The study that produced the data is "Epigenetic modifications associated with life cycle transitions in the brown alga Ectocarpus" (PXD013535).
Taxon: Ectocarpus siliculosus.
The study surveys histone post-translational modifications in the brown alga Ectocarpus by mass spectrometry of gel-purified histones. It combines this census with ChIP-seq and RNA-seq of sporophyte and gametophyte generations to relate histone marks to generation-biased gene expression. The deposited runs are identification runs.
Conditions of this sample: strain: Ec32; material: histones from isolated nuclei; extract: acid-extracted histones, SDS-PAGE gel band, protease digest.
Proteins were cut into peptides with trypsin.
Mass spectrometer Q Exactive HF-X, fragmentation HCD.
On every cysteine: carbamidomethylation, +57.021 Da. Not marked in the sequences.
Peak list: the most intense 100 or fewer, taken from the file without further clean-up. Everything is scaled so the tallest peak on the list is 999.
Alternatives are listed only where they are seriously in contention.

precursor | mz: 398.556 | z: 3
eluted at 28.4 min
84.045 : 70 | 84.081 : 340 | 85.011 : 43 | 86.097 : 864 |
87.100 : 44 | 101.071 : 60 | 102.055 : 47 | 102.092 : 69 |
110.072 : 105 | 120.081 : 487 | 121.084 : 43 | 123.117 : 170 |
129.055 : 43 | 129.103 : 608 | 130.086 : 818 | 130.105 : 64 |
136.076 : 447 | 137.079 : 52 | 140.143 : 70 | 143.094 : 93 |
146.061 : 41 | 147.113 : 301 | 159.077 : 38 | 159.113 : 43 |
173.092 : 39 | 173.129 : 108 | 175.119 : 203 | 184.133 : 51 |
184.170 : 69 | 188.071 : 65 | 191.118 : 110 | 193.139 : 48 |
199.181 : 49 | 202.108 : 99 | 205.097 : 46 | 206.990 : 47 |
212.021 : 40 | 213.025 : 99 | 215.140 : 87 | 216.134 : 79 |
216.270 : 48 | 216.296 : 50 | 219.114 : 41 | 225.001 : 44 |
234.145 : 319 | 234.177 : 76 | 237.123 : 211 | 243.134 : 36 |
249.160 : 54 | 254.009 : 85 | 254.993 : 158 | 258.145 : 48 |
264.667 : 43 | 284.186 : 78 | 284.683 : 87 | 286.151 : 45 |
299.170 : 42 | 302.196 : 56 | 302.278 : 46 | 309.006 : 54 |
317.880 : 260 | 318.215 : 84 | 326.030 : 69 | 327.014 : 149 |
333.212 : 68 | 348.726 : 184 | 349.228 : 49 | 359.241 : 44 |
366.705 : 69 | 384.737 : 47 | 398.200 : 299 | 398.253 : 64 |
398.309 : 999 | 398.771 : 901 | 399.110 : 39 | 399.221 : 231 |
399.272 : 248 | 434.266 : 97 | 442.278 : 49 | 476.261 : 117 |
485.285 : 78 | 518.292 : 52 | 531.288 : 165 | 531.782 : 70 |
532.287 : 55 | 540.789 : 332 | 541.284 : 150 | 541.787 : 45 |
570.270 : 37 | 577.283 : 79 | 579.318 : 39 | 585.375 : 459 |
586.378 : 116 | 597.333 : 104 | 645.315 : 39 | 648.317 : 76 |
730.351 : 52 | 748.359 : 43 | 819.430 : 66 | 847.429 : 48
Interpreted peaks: 84.05 is immonium E-H2O, 84.08 is immonium K-NH3, 86.10 is immonium L/I, 87.10 is immonium L/I isotope, 102.06 is immonium E, 129.10 is y1-H2O, 130.09 is y1-NH3, 130.11 is y1-H2O isotope, 136.08 is immonium Y, 137.08 is immonium Y isotope, 147.11 is y1, 191.12 is b3-H2O²⁺, 215.14 is a2, 216.13 is y2-H2O, 234.15 is y2, 243.13 is b2, 299.17 is b5²⁺, 333.21 is y3, 434.27 is y4, 476.26 is y8²⁺, 531.78 is y9-H2O²⁺, 532.29 is y9-H2O²⁺ isotope, 540.79 is y9²⁺, 579.32 is b5-H2O, 597.33 is b5
Candidates:
1. LERPTYTVSK: almost certain
Modified residues: none
Formula: C53H88N14O17
Theoretical neutral mass: 1192.6452 Da
Matched intensity: 37%
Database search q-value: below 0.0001
Source protein: SOUL heme-binding protein (Esi_0003_0023, D7FVU1)
Precursor neutral mass: 1192.646 Da
Order not shown by the fragments: R3-T5